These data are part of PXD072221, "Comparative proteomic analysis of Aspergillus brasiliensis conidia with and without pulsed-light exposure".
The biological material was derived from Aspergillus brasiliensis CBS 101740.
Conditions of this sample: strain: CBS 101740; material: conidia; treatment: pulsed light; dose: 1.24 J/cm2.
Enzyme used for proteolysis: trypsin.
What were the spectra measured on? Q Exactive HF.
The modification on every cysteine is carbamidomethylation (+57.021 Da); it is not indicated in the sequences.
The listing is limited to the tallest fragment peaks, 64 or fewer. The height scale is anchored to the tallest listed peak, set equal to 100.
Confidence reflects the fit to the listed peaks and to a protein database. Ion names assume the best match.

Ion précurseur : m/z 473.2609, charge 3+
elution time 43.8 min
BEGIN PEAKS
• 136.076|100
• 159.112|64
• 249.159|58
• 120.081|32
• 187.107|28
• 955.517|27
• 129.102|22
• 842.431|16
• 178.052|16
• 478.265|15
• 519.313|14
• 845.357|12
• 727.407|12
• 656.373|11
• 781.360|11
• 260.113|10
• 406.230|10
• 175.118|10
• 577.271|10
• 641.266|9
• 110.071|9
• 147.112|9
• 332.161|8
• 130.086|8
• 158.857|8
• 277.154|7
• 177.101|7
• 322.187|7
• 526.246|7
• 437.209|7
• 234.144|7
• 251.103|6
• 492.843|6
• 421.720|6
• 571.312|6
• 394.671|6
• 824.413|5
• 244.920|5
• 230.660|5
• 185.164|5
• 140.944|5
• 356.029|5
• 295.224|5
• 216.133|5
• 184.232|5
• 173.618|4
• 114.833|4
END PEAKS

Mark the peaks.
136.076 imm Y
159.112 internal SV-CO
249.159 a2
187.107 internal SV
955.517 y9
129.102 y1-H2O
842.431 y8
478.265 y9^2
519.313 y5
727.407 y7
656.373 y6
406.230 y4
110.071 imm H
147.112 y1
130.086 y1-NH3
277.154 b2
322.187 internal AHL
234.144 y2
251.103 internal YS
421.720 y8^2
571.312 y11^2
216.133 y2-H2O

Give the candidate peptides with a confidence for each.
{"LYSVLDAHLATSK": "99%"}

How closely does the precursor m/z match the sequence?
That is an error of -0.3 ppm, since the calculated m/z is 473.2610.